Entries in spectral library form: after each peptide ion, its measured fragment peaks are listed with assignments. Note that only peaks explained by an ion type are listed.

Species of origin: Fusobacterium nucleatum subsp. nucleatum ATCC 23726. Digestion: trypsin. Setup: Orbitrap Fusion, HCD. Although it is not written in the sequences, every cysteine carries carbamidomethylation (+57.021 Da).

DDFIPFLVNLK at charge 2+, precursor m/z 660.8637
120.081 ... 9999 [imm(F)]
830.515 ... 4123 [y7]
231.061 ... 2993 [b2]
358.213 ... 2881 [FIP internal]
245.129 ... 2317 [PF internal]
378.130 ... 2073 [b3]
374.240 ... 1777 [y3]
473.309 ... 1133 [y4]
217.134 ... 1022 [PF-CO internal]
235.108 ... 930 [DF-CO internal]
457.282 ... 927 [PFLV internal]
586.394 ... 897 [y5]
571.325 ... 889 [PFLVN internal]
684.409 ... 795 [PFLVNL internal]
733.462 ... 674 [y6]
203.066 ... 674 [a2]
233.165 ... 574 [FI-CO internal]
327.203 ... 556 [LVN internal]
350.135 ... 547 [a3]
129.102 ... 508 [y1-H2O]
357.214 ... 489 [y3-NH3]
147.113 ... 482 [y1]
260.197 ... 374 [y2]
415.761 ... 374 [y7^2+]
813.492 ... 292 [y7-NH3]
200.139 ... 269 [NL-CO internal]
214.119 ... 267 [VN internal]
263.103 ... 218 [DF internal]
261.160 ... 203 [FI internal]
943.598 ... 202 [y8]
228.135 ... 201 [NL internal]
456.283 ... 187 [y4-NH3]
130.086 ... 168 [y1-NH3]
213.160 ... 139 [LV internal]
440.287 ... 138 [LVNL internal]
360.120 ... 115 [b3-H2O]
185.165 ... 111 [LV-CO internal]
Confidence: 99%

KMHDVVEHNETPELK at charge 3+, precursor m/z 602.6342
147.113 ... 9999 [y1]
260.198 ... 9109 [y2]
486.294 ... 7135 [y4]
830.428 ... 3799 [y7]
839.408 ... 3578 [b7]
587.342 ... 2722 [y5]
660.806 ... 2384 [b11^2+]
340.188 ... 2372 [PEL internal]
314.172 ... 2222 [DVV internal]
384.135 ... 2081 [MHD internal]
651.801 ... 2070 [b11-H2O^2+]
773.877 ... 2037 [y13^2+]
610.281 ... 1948 [b10^2+]
352.164 ... 1898 [HDV internal]
545.760 ... 1856 [b9^2+]
484.247 ... 1803 [y8^2+]
967.487 ... 1690 [y8]
611.298 ... 1654 [b5]
242.187 ... 1618 [y2-H2O]
483.204 ... 1536 [MHDV internal]
716.385 ... 1508 [y6]
488.739 ... 1445 [b8^2+]
512.231 ... 1430 [b4]
397.204 ... 1356 [b3]
1096.529 ... 1305 [y9]
260.144 ... 1234 [b2]
451.232 ... 1223 [HDVV internal]
710.367 ... 1187 [b6]
482.201 ... 1158 [HNET internal]
379.193 ... 1151 [b3-H2O]
1195.600 ... 1032 [y10]
328.151 ... 1027 [ETP internal]
Confidence: 99%

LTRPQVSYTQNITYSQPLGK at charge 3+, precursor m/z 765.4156
414.272 ... 9999 [y4]
893.475 ... 5107 [y8]
945.519 ... 3340 [b8]
1271.649 ... 3003 [b11-NH3]
204.134 ... 2942 [y2]
1270.647 ... 2575 [b11-H2O]
792.427 ... 2541 [y7]
629.364 ... 2517 [y6]
782.455 ... 2444 [b7]
695.422 ... 2074 [b6]
917.523 ... 1958 [a8]
1046.568 ... 1831 [b9]
1289.670 ... 1780 [b11 isotope]
1174.623 ... 1676 [b10]
1288.669 ... 1649 [b11]
215.139 ... 1590 [b2]
237.124 ... 1446 [YT-CO internal]
667.427 ... 1433 [a6]
371.241 ... 1380 [b3]
525.305 ... 1153 [y5-NH3]
226.119 ... 1146 [PQ internal]
200.140 ... 1119 [QV-CO internal]
1018.570 ... 1083 [a9]
596.353 ... 1025 [b5]
265.118 ... 1017 [YT internal]
523.789 ... 939 [b9^2+]
1120.602 ... 932 [y10]
1146.627 ... 932 [a10]
183.149 ... 910 [PL-CO internal]
230.114 ... 895 [TQ internal]
1028.556 ... 892 [b9-H2O]
223.108 ... 859 [SY-CO internal]
186.124 ... 817 [b3^2+]
317.219 ... 815 [y3]
1007.559 ... 805 [y9 isotope]
396.261 ... 800 [y4-H2O]
636.327 ... 732 [b11-NH3^2+]
325.187 ... 724 [PQV internal]
211.144 ... 706 [PL internal]
1260.670 ... 674 [a11]
216.098 ... 671 [SQ internal]
1006.557 ... 669 [y9]
228.134 ... 654 [QV internal]
243.109 ... 647 [QN internal]
197.129 ... 614 [b2-H2O]
187.108 ... 611 [y2-NH3]
1383.730 ... 611 [b12-H2O]
701.381 ... 606 [b12^2+]
187.144 ... 605 [a2]
464.253 ... 592 [b8-H2O^2+]
514.781 ... 574 [b9-H2O^2+]
754.457 ... 545 [a7]
382.725 ... 543 [b7-H2O^2+]
344.157 ... 541 [TQN internal]
251.103 ... 533 [SY internal]
Confidence: 90%

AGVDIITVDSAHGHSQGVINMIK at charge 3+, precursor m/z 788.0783
343.162 ... 9999 [b4]
428.251 ... 4895 [a5]
897.453 ... 4299 [y17^2+]
228.134 ... 3684 [b3]
272.125 ... 3532 [GVD internal]
953.995 ... 3120 [y18^2+]
456.246 ... 3059 [b5]
505.281 ... 3010 [y4]
296.197 ... 2734 [ITV-H2O internal]
1183.625 ... 2719 [y11]
260.197 ... 2390 [y2]
618.365 ... 1870 [y5]
846.930 ... 1506 [y16^2+]
739.883 ... 1305 [y14^2+]
1126.605 ... 1282 [y10]
660.846 ... 1194 [y12^2+]
1320.687 ... 1174 [y12]
872.932 ... 1165 [b18^2+]
391.237 ... 1159 [y3]
797.394 ... 1149 [y15^2+]
359.175 ... 1135 [INM internal]
945.485 ... 1110 [y18-NH3^2+]
314.208 ... 1014 [ITV internal]
488.252 ... 882 [y4-NH3]
696.369 ... 848 [y13^2+]
1010.533 ... 808 [y19^2+]
200.139 ... 790 [a3]
315.166 ... 764 [a4]
687.859 ... 757 [y13-NH3^2+]
285.156 ... 709 [QGV internal]
385.209 ... 694 [GVDI internal]
1166.595 ... 643 [y11-NH3]
Confidence: 99%